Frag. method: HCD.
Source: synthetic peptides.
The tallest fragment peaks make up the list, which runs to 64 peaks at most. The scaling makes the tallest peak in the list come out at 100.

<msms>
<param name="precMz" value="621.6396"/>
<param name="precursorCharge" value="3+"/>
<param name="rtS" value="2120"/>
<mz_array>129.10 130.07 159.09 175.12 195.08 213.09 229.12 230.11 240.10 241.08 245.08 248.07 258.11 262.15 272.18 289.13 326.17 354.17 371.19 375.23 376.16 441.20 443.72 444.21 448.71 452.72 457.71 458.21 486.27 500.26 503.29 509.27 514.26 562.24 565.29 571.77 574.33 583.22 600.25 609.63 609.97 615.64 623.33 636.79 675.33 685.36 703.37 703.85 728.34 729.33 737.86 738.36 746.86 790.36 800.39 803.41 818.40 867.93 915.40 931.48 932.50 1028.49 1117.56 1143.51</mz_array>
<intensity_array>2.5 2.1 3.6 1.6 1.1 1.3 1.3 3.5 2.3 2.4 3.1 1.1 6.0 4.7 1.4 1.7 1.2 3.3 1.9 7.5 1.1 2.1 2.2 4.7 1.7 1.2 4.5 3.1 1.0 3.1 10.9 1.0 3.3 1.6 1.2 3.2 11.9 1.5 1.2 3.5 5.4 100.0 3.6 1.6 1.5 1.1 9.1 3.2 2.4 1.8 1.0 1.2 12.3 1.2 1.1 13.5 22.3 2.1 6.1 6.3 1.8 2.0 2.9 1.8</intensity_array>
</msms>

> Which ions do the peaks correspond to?
* 175.12 = y1
* 262.15 = y2
* 375.23 = y3
* 503.29 = y4
* 574.33 = y5
* 703.37 = y6
* 818.40 = y7
* 931.48 = y8
* 1117.56 = y9
* 623.33 = y10^2+
* 746.86 = y12^2+
* 803.41 = y13^2+
* 867.93 = y14^2+
* 258.11 = b2
* 371.19 = b3
* 486.27 = y4-17
* 685.36 = y6-18
* 800.39 = y7-18
* 737.86 = y12-18^2+
* 738.36 = y12-17^2+
* 240.10 = b2-18
* 241.08 = b2-17
* 354.17 = b3-17
* 441.20 = b4-17
* 600.25 = b5-18
* 728.34 = b6-18
* 729.33 = b6-17
* 915.40 = b7-17
* 457.71 = b7-18^2+
* 458.21 = b7-17^2+
* 1028.49 = b8-17
* 514.26 = b8-18^2+
* 1143.51 = b9-17
* 571.77 = b9-18^2+
* 636.79 = b10-17^2+
* 230.11 = a2
* 615.64 = prec-18^3+
* 229.12 = ID internal
* 245.08 = DE internal
* 248.07 = SC(cam) internal
* 289.13 = C(cam)K internal
* 376.16 = SC(cam)K internal
* 562.24 = SC(cam)KW internal
* 159.09 = Imm-W

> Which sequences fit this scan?
QELSC(cam)KWIDEAQLSR
Est. probability: 99%

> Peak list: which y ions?
y1, y2, y3, y4, y5, y6, y7, y8, y9, y10, y12, y13 and y14.

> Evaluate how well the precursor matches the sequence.
A theoretical m/z of 621.6404 puts the error at -1.2 ppm.